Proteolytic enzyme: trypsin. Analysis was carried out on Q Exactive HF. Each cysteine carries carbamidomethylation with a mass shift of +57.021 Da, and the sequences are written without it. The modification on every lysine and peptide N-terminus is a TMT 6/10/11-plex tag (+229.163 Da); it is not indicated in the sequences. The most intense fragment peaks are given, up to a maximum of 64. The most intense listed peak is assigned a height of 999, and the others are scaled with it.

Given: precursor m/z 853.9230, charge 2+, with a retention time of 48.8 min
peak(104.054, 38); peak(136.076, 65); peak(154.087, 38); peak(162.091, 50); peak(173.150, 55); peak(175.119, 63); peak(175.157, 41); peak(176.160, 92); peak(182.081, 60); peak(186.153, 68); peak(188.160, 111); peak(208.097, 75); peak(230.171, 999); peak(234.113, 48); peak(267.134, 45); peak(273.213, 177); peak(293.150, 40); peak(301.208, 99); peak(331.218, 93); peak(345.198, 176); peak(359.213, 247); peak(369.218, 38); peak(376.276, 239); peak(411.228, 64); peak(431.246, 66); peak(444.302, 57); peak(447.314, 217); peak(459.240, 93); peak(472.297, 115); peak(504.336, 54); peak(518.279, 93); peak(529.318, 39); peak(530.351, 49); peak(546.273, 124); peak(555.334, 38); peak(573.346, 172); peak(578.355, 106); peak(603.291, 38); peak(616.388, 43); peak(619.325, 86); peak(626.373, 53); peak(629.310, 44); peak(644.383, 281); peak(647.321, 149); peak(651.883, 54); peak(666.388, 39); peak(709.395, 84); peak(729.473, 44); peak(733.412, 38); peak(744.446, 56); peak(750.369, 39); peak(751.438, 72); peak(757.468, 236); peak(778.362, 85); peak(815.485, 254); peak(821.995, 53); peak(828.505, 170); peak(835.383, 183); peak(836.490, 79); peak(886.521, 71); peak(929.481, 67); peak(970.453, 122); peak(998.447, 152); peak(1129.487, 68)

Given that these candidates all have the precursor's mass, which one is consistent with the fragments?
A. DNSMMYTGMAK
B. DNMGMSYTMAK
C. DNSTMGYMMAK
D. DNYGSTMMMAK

Option: C; peptide: DNSTMGYMMAK. Match counts for b and y ions: 7 for A, 7 for B, 13 for C and 8 for D.

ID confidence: near certain, 99%
Fragment annotation: y1+ at 376.28 | y2+ at 447.31 | y3+ at 578.36 | y4+ at 709.40 | y6+ at 929.48 | b1+ at 345.20 | b2+ at 459.24 | b3+ at 546.27 | b4+ at 647.32 | b5+ at 778.36 | b6+ at 835.38 | b7+ at 998.45 | b8+ at 1129.49 | b4-H2O+ at 629.31 | a2+ at 431.25 | a3+ at 518.28 | a4+ at 619.33 | a5+ at 750.37 | a7+ at 970.45 | imm(M) at 104.05 | imm(Y) at 136.08 | whole tag at 230.17